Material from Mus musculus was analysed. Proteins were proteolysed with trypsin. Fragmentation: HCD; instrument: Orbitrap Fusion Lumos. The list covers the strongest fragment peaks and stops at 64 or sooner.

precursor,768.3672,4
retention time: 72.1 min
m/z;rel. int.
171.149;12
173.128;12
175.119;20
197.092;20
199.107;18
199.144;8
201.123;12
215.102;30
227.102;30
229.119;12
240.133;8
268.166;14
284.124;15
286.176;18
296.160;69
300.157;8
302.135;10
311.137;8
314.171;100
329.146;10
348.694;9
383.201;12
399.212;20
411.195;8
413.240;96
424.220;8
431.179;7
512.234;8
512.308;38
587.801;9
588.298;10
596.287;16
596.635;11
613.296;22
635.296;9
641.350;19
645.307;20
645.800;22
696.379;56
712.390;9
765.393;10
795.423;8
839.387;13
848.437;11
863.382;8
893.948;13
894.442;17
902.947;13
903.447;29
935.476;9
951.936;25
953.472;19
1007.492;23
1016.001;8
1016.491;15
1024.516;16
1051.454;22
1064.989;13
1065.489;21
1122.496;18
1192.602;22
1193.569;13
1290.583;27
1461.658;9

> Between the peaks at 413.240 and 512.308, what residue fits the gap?
With a residue mass of 99.068, valine (V) matches the gap of 99.068.

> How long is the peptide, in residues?
30 amino acid residues.

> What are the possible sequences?
(ac)-ATVVVEATEPEPSGSIGNPAASTS(ph)PSLSHR
Assignment confidence: very high, 99%
Lower-ranked matches: nothing close

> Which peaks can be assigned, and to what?
314.171 (b3), 413.240 (b4), 296.160 (b3-18), 696.379 (y6), 512.308 (b5), 227.102 (internal EP), 215.102 (b2), 1290.583 (y12), 951.936 (y19(2+)), 645.800 (y12(2+)), 1192.602 (y12-98), 1051.454 (y9), 1065.489 (y21(2+) M+1), 175.119 (y1), 399.212 (y3), 197.092 (b2-18), 953.472 (y9-98), 641.350 (b6), 1122.496 (y10), 199.107 (internal EP-28), 286.176 (a3), 1024.516 (y10-98), 284.124 (internal EAT-18), 1064.989 (y21(2+)), 902.947 (y19-98(2+)), 383.201 (y7-98(2+)), 201.123 (internal TV), 173.128 (internal TV-28), 171.149 (internal VV-28), 229.119 (internal VE), 329.146 (internal PSGS), 302.135 (internal EAT), 765.393 (y7-98), 1461.658 (y14), 348.694 (y6(2+)), 712.390 (b7), 199.144 (internal VV), 863.382 (y7), 300.157 (internal VEA), 1016.001 (y21-98(2+)), 240.133 (internal PAA), 795.423 (b8-18), 431.179 (internal EATE)

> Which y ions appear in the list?
y1, y3, y6, y7, y9, y10, y12, y14, y19 and y21.

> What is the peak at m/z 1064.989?
m/z 1064.989 is labelled y21(2+), which refers to the last 21 residues (PEPSGSIGNPAASTSPSLSHR), charge 2+.